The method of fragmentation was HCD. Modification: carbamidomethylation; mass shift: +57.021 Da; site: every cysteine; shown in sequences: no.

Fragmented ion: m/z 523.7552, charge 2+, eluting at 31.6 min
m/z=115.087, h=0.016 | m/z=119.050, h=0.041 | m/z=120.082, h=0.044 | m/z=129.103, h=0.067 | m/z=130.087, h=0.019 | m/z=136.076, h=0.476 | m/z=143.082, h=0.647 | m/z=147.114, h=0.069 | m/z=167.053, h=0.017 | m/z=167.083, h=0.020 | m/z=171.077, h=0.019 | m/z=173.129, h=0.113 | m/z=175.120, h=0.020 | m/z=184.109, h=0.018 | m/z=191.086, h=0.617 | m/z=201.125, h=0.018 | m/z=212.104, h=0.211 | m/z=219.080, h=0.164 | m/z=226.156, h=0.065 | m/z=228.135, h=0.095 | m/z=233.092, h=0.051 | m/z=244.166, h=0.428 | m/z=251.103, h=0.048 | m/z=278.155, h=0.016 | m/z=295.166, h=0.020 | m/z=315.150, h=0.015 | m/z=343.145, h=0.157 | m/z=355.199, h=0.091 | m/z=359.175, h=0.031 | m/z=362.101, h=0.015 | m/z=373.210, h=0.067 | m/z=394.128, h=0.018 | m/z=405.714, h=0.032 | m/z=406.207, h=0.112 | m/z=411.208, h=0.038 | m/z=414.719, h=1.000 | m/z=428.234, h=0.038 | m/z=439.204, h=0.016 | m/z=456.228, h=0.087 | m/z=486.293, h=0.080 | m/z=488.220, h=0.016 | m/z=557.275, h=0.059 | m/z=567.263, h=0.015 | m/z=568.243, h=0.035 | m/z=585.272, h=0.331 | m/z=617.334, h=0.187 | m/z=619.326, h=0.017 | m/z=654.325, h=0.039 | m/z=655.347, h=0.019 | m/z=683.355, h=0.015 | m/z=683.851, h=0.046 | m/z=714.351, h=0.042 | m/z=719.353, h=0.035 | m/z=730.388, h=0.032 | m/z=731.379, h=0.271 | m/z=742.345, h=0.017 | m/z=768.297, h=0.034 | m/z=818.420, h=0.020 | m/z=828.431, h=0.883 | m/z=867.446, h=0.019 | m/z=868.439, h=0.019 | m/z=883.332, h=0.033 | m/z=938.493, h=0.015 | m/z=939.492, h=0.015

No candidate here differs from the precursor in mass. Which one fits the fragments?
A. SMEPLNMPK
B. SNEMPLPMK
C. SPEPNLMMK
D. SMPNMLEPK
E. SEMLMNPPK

D - SMPNMLEPK. Series b and y, matched ions: 5 for A, 2 for B, 2 for C, 9 for D and 3 for E.

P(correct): 0.99
Explained peaks: 147.114 is y_1; 244.166 is y_2; 373.210 is y_3; 486.293 is y_4; 617.334 is y_5; 731.379 is y_6; 828.431 is y_7; 414.719 is y_7^2; 219.080 is b_2; 129.103 is y_1-H2O; 130.087 is y_1-NH3; 226.156 is y_2-H2O; 355.199 is y_3-H2O; 714.351 is y_6-NH3; 405.714 is y_7-H2O^2; 406.207 is y_7-NH3^2; 191.086 is a_2; 184.109 is PN-CO internal; 212.104 is PN internal; 343.145 is MPN internal; 359.175 is NML internal; 456.228 is PNML internal; 488.220 is NMLE internal; 585.272 is PNMLE internal